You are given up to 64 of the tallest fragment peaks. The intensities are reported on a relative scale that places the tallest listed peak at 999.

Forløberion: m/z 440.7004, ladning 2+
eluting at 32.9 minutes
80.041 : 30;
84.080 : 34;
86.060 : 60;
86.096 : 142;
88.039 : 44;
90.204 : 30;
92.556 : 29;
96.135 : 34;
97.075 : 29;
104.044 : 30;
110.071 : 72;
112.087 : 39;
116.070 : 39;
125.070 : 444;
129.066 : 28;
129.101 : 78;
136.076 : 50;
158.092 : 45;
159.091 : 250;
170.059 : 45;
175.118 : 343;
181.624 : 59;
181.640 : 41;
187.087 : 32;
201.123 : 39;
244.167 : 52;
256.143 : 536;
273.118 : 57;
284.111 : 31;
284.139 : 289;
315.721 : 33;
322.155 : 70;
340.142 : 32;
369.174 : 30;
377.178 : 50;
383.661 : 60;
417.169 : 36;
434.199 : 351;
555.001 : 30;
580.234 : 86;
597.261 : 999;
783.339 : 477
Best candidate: PWYGSDR
Probability: 99%
Alternative assignments: none close
Modifications: none; Calculated monoisotopic mass: 879.3875 Da; Mass error: -1.4 ppm; Measured neutral mass: 879.386 Da; Cleavage: one end was not made by the enzyme; Order not fixed by the main ion series: S5-D6
Assignments: 175.118 -> y1, 377.178 -> y3, 434.199 -> y4, 597.261 -> y5, 783.339 -> y6, 284.139 -> b2, 158.092 -> y1-NH3, 273.118 -> y2-NH3, 417.169 -> y4-NH3, 580.234 -> y5-NH3, 383.661 -> y6-NH3++, 256.143 -> a2, 88.039 -> immonium D, 112.087 -> immonium R-NH3, 136.076 -> immonium Y, 159.091 -> immonium W

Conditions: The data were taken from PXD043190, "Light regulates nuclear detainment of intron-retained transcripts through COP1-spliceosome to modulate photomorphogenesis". Species: Arabidopsis thaliana. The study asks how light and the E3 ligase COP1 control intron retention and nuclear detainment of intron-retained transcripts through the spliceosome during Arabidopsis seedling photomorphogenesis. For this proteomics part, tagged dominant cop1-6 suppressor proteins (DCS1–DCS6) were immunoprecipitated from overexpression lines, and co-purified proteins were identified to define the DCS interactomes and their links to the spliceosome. Conditions of this sample: genotype: DCS1 overexpression (YFP tag); treatment: immunoprecipitation bait DCS1 (YFP tag). Digestion: trypsin. How were the spectra acquired? On Orbitrap Fusion, using HCD.